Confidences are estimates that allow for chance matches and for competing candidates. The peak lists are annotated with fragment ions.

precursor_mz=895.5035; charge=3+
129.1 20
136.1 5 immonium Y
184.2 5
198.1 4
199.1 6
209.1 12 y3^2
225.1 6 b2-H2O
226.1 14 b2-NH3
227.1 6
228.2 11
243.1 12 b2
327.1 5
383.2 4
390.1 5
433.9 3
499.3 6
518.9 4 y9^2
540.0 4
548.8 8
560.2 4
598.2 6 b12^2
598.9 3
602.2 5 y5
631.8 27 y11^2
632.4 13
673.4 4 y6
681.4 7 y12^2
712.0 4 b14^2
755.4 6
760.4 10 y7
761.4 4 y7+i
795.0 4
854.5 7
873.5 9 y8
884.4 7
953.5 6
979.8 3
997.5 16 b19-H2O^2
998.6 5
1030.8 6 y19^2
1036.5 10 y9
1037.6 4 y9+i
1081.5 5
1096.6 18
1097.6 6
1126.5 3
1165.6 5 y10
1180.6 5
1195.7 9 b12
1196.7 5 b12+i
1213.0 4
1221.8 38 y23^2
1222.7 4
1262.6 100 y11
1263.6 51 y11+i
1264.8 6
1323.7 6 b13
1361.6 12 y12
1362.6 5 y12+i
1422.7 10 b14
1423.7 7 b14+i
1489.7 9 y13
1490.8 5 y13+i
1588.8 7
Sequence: NKPATLSTGLVIQVPEYLSAGEKIR
Estimated confidence: 55%
Also possible: NKPATLSTGLIVQVPEYLSAGEKIR (45%)

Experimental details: Digestion enzyme: trypsin. Recorded with HCD fragmentation (instrument: Orbitrap Fusion). Fragments were measured at unit resolution, so match them within 0.5 m/z.